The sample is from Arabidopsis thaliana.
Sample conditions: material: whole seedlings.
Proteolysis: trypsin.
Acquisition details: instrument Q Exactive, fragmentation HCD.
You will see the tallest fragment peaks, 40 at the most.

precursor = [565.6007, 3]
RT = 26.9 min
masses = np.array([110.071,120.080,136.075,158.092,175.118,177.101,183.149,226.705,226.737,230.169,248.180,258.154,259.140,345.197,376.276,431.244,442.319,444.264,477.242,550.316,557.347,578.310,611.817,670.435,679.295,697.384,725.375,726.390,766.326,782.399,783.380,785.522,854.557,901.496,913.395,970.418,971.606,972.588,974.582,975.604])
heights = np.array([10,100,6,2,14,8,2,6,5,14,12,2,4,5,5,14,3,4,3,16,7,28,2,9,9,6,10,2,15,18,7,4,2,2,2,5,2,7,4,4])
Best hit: [+229.1629]-SGGFFGFSDSSNTR [99%]
Molecular formula: C71[13C]4H108N19[15N]O25 | Calculated mass: 1693.7899 Da | Precursor mass error: -5.7 ppm | Share of listed intensity explained: 69% | Precursor neutral mass: 1693.780 Da | Order not fixed by the main ion series: S1-G3, D9-S10, S11-T13
Fragment assignments: 120.080 imm(F), 158.092 y1-NH3, 175.118 y1, 230.169 cleaved tag, 258.154 y2-H2O, 259.140 y2-NH3, 431.244 b3, 477.242 y4, 550.316 a4, 578.310 b4, 679.295 y6, 697.384 a5, 725.375 b5, 726.390 b5 isotope, 766.326 y7, 782.399 b6, 913.395 y8, 970.418 y9
Likely co-fragmented peptide: [+229.1629]-DVILIATR [z=2] - 444.264 b2, 557.347 b3, 670.435 b4, 785.522 y7, 854.557 b6